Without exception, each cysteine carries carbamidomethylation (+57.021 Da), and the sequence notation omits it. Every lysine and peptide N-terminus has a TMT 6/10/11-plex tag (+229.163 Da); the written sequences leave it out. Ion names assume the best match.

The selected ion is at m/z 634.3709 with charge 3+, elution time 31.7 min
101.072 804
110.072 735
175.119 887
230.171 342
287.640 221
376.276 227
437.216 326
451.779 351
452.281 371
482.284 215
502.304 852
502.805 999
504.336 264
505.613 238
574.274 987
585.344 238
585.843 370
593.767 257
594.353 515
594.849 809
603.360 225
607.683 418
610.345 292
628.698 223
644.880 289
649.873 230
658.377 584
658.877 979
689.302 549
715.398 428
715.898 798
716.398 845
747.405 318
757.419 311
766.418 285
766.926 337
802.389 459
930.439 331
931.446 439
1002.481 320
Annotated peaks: 101.072 (imm. Q); 110.072 (imm. H); 175.119 (y1); 230.171 (whole tag); 482.284 (y4); 610.345 (y5); 628.698 (precursor-NH3+++); 747.405 (y6)
Sequence: LVLTQEQLHQLHGR, probability 90%
PTMs: only the fixed ones
Formula: C81[13C]4H142N25[15N]O23
Explained intensity: 20%
Bonds covered: 4 of 13
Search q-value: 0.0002
Order not fixed by the main ion series: L1-L8, L11-G13

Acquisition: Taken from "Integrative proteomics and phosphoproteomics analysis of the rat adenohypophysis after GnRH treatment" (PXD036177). The sample originates from Rattus norvegicus. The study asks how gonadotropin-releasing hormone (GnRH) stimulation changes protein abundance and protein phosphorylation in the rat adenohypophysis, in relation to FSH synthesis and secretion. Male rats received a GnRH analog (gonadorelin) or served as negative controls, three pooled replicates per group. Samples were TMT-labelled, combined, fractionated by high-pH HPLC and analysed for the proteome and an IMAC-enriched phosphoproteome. Sample details: material: adenohypophysis; multiplexed conditions: negative control and GnRH (gonadorelin) treated. Enzymatic digestion was performed using trypsin. Acquired on Q Exactive HF with HCD.